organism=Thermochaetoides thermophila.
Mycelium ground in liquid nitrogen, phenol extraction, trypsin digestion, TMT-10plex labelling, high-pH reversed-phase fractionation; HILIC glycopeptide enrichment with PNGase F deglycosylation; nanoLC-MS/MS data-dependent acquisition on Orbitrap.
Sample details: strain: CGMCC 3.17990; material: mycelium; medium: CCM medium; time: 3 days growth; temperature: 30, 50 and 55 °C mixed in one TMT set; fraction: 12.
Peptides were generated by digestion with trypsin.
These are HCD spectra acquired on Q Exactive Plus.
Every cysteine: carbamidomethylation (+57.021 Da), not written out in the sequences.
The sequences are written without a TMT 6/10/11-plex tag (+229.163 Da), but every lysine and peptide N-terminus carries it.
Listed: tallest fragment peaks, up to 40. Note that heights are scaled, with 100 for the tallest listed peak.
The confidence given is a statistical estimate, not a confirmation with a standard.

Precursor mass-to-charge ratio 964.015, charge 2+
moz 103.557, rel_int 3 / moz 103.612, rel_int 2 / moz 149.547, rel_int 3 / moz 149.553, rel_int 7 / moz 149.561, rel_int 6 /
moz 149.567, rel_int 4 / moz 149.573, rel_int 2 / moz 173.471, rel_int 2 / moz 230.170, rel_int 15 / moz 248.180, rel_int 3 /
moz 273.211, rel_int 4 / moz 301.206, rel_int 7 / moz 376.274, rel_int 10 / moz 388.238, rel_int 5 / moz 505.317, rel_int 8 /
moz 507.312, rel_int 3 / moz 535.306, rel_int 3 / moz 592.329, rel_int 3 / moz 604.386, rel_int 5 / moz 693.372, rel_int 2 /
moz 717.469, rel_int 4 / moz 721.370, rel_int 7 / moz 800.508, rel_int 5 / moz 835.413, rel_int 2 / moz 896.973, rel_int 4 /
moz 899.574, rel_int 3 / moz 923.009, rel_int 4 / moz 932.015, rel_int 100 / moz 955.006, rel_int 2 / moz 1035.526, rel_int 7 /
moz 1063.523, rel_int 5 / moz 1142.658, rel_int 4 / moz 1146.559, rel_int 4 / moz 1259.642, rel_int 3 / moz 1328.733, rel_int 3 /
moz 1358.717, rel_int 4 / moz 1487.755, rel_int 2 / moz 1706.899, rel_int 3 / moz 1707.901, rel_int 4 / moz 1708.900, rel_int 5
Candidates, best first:
* ASFGEGGEVM(+15.99)LVEK (confidence 0.99)
Formula: C79[13C]8H141N17[15N]2O27S; Calculated monoisotopic mass: 1926.0174 Da; Intensity explained: 80%; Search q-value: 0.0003; Protein: Acetyl-CoA hydrolase (CTHT_0015140, G0S1X1); Observed mass: 1926.015 Da
Peak identities:
moz 103.557, rel_int 3, id none / moz 103.612, rel_int 2, id none / moz 149.547, rel_int 3, id none / moz 149.553, rel_int 7, id none / moz 149.561, rel_int 6, id none /
moz 149.567, rel_int 4, id none / moz 149.573, rel_int 2, id none / moz 173.471, rel_int 2, id none / moz 230.170, rel_int 15, id intact tag / moz 248.180, rel_int 3, id none /
moz 273.211, rel_int 4, id a1 / moz 301.206, rel_int 7, id b1 / moz 376.274, rel_int 10, id y1 / moz 388.238, rel_int 5, id b2 / moz 505.317, rel_int 8, id y2 /
moz 507.312, rel_int 3, id a3 / moz 535.306, rel_int 3, id b3 / moz 592.329, rel_int 3, id b4 / moz 604.386, rel_int 5, id y3 / moz 693.372, rel_int 2, id a5 /
moz 717.469, rel_int 4, id y4 / moz 721.370, rel_int 7, id b5 / moz 800.508, rel_int 5, id y5-CH4SO / moz 835.413, rel_int 2, id b7 / moz 896.973, rel_int 4, id none /
moz 899.574, rel_int 3, id y6-CH4SO / moz 923.009, rel_int 4, id none / moz 932.015, rel_int 100, id parent-CH4SO(2+) / moz 955.006, rel_int 2, id parent-H2O(2+) / moz 1035.526, rel_int 7, id a9 /
moz 1063.523, rel_int 5, id b9 / moz 1142.658, rel_int 4, id y9-CH4SO / moz 1146.559, rel_int 4, id b10-CH4SO / moz 1259.642, rel_int 3, id b11-CH4SO / moz 1328.733, rel_int 3, id none /
moz 1358.717, rel_int 4, id b12-CH4SO / moz 1487.755, rel_int 2, id b13-CH4SO / moz 1706.899, rel_int 3, id none / moz 1707.901, rel_int 4, id none / moz 1708.900, rel_int 5, id none